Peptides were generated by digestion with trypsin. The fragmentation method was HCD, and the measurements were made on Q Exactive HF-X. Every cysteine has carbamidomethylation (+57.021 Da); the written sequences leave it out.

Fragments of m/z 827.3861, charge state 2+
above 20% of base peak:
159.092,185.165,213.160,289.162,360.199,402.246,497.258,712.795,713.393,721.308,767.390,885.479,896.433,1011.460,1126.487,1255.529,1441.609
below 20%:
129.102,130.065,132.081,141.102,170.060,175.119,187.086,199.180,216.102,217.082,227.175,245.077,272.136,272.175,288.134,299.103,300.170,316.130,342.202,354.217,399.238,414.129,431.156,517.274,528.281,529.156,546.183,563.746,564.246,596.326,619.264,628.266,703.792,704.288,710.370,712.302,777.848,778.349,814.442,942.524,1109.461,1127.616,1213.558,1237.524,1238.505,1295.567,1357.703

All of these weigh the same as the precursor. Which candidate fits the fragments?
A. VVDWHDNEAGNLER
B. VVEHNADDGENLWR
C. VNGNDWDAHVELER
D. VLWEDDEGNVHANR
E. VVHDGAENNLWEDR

D

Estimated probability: 0.99
Ion assignments: 159.092: Imm-W | 175.119: y_1 | 185.165: a_2 | 213.160: b_2 | 217.082: int. ED-CO | 245.077: int. ED | 272.136: y_2-NH3 | 272.175: int. LW-CO | 288.134: int. WE-CO | 289.162: y_2 | 300.170: int. LW | 316.130: int. WE | 360.199: y_3 | 399.238: b_3 | 431.156: int. WED | 497.258: y_4 | 528.281: b_4 | 546.183: int. WEDD | 563.746: y_10++ | 564.246: y_10++ isotope | 596.326: y_5 | 619.264: y_11-H2O++ | 628.266: y_11++ | 710.370: y_6 | 712.302: y_12-H2O++ | 712.795: y_12-NH3++ | 721.308: y_12++ | 767.390: y_7 | 777.848: y_13++ | 778.349: y_13++ isotope | 896.433: y_8 | 1011.460: y_9 | 1109.461: y_10-NH3 | 1126.487: y_10 | 1237.524: y_11-H2O | 1238.505: y_11-NH3 | 1255.529: y_11 | 1441.609: y_12